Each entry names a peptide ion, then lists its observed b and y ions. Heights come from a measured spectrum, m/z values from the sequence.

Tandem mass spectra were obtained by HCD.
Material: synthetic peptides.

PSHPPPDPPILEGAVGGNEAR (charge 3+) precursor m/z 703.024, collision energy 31
175.119 118 y1
185.092 22 b2
188.103 1 y3^2
245.124 4 y4^2
246.156 140 y2
322.151 116 b3
351.680 40 y7^2
364.672 41 b7^2
375.199 21 y3
387.199 21 y8^2
413.198 246 b8^2
415.709 6 y9^2
419.204 33 b4
461.725 474 b9^2
480.231 12 y10^2
489.242 23 y4
516.257 58 b5
518.267 176 b10^2
536.773 6 y11^2
546.263 208 y5
574.809 98 b11^2
593.315 1 y12^2
603.284 999 y6
613.309 3 b6
639.330 53 b12^2
641.841 21 y13^2
667.841 114 b13^2
690.367 171 y14^2
702.353 513 y7
728.336 443 b7
773.390 171 y8
781.404 11 b16^2
796.407 1 y16^2
825.389 141 b8
830.411 657 y9
893.460 6 y18^2
922.442 3 b9
931.458 8 b19^2
959.454 401 y10
1035.526 192 b10
1072.538 248 y11
1148.610 37 b11
1185.622 23 y12
1277.652 11 b12
1282.675 40 y13
1334.674 13 b13
1379.728 24 y14
1405.711 21 b14

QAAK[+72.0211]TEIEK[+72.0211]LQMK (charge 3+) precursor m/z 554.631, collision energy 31
147.113 999 y1
200.103 201 b2
271.140 241 b3
278.153 562 y2
286.656 18 b5^2
360.210 101 y5^2
424.731 43 y6^2
471.256 264 b4
481.273 82 y7^2
519.296 390 y4
572.298 86 b9^2
572.304 86 b5
596.318 17 y9^2
628.840 24 b10^2
692.870 55 b11^2
701.346 613 b6
719.412 551 y5
848.455 896 y6
943.473 6 b8
961.539 403 y7
1191.629 29 y9

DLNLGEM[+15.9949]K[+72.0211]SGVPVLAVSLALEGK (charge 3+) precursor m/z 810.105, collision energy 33
147.113 195 y1
204.134 181 y2
229.118 236 b2
333.177 174 y3
343.161 480 b3
446.261 179 y4
456.245 129 b4
517.298 332 y5
598.866 312 y12^2
630.382 176 y6
642.309 96 b6
717.414 460 y7
789.345 111 b7
816.483 610 y8
887.520 664 y9
989.461 124 b8
1000.604 874 y10
1099.672 104 y11
1133.514 117 b10
1196.725 999 y12
1232.583 241 b11